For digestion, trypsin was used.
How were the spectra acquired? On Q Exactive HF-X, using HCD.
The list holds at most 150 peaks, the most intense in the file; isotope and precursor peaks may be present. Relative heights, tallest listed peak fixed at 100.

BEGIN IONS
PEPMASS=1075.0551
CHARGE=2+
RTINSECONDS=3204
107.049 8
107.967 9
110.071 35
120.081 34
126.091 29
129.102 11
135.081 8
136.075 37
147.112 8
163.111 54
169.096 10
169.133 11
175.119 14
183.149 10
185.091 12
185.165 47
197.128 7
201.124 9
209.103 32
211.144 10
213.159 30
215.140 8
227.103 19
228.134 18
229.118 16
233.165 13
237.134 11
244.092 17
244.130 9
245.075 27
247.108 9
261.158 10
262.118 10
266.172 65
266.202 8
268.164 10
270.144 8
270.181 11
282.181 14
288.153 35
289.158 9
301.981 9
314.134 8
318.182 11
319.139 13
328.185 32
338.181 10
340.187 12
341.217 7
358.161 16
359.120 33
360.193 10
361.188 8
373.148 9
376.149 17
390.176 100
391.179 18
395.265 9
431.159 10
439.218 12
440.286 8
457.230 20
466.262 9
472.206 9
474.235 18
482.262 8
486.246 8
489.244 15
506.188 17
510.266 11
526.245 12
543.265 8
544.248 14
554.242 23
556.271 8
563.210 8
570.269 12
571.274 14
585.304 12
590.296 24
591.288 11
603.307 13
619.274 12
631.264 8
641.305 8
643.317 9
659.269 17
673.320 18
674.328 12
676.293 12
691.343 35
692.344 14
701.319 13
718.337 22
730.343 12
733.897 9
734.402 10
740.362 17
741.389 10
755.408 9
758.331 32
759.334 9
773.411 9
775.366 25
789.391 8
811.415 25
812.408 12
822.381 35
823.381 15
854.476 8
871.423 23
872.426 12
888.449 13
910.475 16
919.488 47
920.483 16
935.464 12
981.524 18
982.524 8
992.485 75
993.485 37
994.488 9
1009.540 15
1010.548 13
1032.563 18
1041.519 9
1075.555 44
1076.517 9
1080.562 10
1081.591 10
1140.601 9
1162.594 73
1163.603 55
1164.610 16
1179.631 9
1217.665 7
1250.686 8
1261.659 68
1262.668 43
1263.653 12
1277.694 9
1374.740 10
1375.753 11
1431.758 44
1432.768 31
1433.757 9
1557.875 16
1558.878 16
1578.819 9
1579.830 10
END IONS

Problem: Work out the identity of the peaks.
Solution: 390.176 y3; 489.244 y4; 590.296 y5; 691.343 y6; 822.381 y7; 935.464 y8; 992.485 y9; 1162.594 y10; 1261.659 y11; 1374.740 y12; 1431.758 y13; 1578.819 y14; 213.159 b2; 328.185 b3; 457.230 b4; 571.274 b5; 718.337 b6; 775.366 b7; 888.449 b8; 673.320 y6-H2O; 439.218 b4-H2O; 554.242 b5-NH3; 701.319 b6-NH3; 758.331 b7-NH3; 871.423 b8-NH3; 1140.601 b10-NH3; 185.165 a2; 201.124 TV internal; 209.103 HA internal; 228.134 K(+42.01)G internal; 229.118 LD internal; 237.134 VH internal; 244.092 EN internal; 245.075 DE internal; 262.118 NF internal; 270.181 VK(+42.01) internal; 318.182 FGI internal; 319.139 NFG internal; 338.181 TVH internal; 341.217 K(+42.01)GL internal; 358.161 LDE internal; 359.120 DEN internal; 440.286 GIVK(+42.01) internal; 472.206 LDEN internal; 506.188 DENF internal; 110.071 Imm-H; 120.081 Imm-F; 126.091 Imm-K(ac)-NH3; 136.075 Imm-Y; 391.179 y3 M+1; 674.328 y6-H2O M+1; 692.344 y6 M+1; 759.334 b7-NH3 M+1; 823.381 y7 M+1; 872.426 b8-NH3 M+1; 993.485 y9 M+1; 994.488 y9 M+2; 1163.603 y10 M+1; 1164.610 y10 M+2; 1262.668 y11 M+1; 1375.753 y12 M+1; 1432.768 y13 M+1; 1579.830 y14 M+1

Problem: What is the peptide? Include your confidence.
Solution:
1. VLDENFGIVK(+42.01)GLMTTVHAY, high

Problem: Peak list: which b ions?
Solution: b2, b3, b4, b5, b6, b7 and b8.

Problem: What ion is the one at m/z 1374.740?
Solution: Peak at m/z 1374.740, assigned y12: the last 12 residues (IVKGLMTTVHAY), charge 1+.